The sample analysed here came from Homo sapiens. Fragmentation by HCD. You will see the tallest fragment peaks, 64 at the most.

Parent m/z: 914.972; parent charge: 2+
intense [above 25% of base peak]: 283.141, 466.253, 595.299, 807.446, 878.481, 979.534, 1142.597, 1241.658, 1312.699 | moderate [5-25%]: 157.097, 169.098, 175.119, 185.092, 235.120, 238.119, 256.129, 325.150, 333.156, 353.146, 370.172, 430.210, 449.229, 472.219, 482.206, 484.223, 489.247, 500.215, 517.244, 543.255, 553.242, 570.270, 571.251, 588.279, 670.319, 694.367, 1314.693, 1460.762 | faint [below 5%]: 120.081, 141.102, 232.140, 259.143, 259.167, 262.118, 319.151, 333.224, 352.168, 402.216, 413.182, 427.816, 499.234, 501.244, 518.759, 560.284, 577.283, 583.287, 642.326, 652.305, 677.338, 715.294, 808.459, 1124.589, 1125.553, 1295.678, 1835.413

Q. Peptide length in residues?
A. 17 residues.

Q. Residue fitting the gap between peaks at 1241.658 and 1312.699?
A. Observed difference: 71.041. Matching residue: alanine (A). Residue mass: 71.037.

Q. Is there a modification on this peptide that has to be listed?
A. Modifications to report: none.

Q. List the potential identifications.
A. SPANFAVYTALVEPHGR
Probability: 0.99
Other candidates: none

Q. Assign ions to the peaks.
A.
120.08	Imm-F
141.10	internal-PA-CO
157.10	a2
169.10	internal-PA
175.12	y1
185.09	b2
232.14	y2
235.12	internal-PH
238.12	b3-H2O
256.13	b3
262.12	internal-NF
283.14	internal-PAN
333.16	internal-ANF
352.17	b4-H2O
353.15	b4-NH3
370.17	b4
430.21	internal-PANF
449.23	y4-NH3
466.25	y4
489.25	a5
499.23	b5-H2O
500.22	b5-NH3
501.24	internal-PANFA
517.24	b5
560.28	a6
570.27	b6-H2O
571.25	b6-NH3
577.28	y5-H2O
588.28	b6
595.30	y5
670.32	b7-NH3
677.34	y6-NH3
694.37	y6
807.45	y7
878.48	y8
979.53	y9
1124.59	y10-H2O
1142.60	y10
1241.66	y11
1295.68	y12-NH3
1312.70	y12
1460.76	b14